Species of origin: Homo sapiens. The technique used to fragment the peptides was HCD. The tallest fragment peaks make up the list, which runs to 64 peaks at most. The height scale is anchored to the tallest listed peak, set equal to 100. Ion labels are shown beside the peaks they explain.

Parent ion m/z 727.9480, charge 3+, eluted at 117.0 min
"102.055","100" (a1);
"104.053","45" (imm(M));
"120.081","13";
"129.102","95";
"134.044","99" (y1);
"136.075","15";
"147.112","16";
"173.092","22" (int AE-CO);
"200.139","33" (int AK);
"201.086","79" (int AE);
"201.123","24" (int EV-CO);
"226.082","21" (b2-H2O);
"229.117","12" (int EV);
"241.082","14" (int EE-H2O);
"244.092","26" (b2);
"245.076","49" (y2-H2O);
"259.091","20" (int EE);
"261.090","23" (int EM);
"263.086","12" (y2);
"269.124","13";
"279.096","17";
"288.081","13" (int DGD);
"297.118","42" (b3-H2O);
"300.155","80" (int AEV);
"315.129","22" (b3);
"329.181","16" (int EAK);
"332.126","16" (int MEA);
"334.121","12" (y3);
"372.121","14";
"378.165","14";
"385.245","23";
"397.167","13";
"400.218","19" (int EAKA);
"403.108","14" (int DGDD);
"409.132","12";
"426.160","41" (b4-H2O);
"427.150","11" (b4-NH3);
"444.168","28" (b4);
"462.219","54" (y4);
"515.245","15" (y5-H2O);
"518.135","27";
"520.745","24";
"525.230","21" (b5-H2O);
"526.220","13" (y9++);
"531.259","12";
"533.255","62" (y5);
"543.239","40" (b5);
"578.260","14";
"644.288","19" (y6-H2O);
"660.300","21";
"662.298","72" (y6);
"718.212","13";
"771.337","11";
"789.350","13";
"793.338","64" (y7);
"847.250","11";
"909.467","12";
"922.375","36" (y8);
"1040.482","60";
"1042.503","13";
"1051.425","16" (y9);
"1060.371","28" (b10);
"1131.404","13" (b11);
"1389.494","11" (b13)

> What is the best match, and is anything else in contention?
ENAEVDGDDDAEEMEAKAED (high, 99%)

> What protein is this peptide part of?
Eukaryotic translation initiation factor 2 subunit 1 (EIF2S1, P05198), residues 296 to 315.